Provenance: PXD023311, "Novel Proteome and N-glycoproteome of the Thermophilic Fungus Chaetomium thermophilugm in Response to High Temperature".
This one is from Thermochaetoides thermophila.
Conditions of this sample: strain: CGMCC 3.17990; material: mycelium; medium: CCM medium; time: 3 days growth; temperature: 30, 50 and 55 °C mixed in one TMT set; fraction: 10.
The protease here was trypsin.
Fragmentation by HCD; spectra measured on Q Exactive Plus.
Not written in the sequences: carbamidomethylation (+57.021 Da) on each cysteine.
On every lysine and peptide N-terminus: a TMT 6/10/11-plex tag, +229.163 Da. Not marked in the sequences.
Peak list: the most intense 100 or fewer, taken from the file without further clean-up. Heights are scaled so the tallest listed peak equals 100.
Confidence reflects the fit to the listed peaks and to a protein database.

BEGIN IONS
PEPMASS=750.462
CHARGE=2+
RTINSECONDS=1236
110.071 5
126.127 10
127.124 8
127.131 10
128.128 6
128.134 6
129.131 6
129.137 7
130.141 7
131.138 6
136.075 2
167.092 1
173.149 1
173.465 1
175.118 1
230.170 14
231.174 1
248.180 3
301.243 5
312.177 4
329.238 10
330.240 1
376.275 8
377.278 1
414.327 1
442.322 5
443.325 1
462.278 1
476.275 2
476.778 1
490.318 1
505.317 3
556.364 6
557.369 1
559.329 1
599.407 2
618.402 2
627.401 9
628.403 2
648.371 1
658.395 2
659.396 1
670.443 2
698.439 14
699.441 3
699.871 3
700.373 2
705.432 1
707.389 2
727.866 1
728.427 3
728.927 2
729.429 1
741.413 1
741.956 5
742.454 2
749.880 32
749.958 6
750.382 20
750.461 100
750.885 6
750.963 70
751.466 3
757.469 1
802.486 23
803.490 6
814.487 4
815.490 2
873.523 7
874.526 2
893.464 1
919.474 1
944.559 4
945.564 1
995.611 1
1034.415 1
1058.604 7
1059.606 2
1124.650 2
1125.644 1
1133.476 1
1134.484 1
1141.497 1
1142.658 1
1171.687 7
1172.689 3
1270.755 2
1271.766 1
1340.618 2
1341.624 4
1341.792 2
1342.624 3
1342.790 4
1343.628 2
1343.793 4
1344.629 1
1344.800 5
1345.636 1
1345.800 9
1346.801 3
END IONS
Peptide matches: {"VINAAPSLEK": "almost certain"}
Mods: only the fixed ones
Elemental formula: C62[13C]8H120N14[15N]2O19
Monoisotopic mass: 1498.9125 Da
Cleavages seen: 9 of 9
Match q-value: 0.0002
Fragment assignments: 126.127 = reporter ion | 127.124 = reporter ion | 127.131 = reporter ion | 128.128 = reporter ion | 128.134 = reporter ion | 129.131 = reporter ion | 129.137 = reporter ion | 130.141 = reporter ion | 131.138 = reporter ion | 230.170 = tag ion | 231.174 = tag ion 13C | 301.243 = a1 | 329.238 = b1 | 330.240 = b1 13C | 376.275 = y1 | 377.278 = y1 13C | 414.327 = a2 | 442.322 = b2 | 443.325 = b2 13C | 505.317 = y2 | 556.364 = b3 | 557.369 = b3 13C | 599.407 = a4 | 618.402 = y3 | 627.401 = b4 | 628.403 = b4 13C | 670.443 = a5 | 698.439 = b5 | 699.441 = b5 13C | 705.432 = y4 | 741.956 = precursor-NH3^2 | 742.454 = precursor-NH3^2 13C | 750.461 = precursor^2 | 750.963 = precursor^2 13C | 751.466 = precursor^2 13C2 | 802.486 = y5 | 803.490 = y5 13C | 873.523 = y6 | 874.526 = y6 13C | 944.559 = y7 | 945.564 = y7 13C | 995.611 = b8 | 1058.604 = y8 | 1059.606 = y8 13C | 1124.650 = b9 | 1125.644 = b9 13C | 1171.687 = y9 | 1172.689 = y9 13C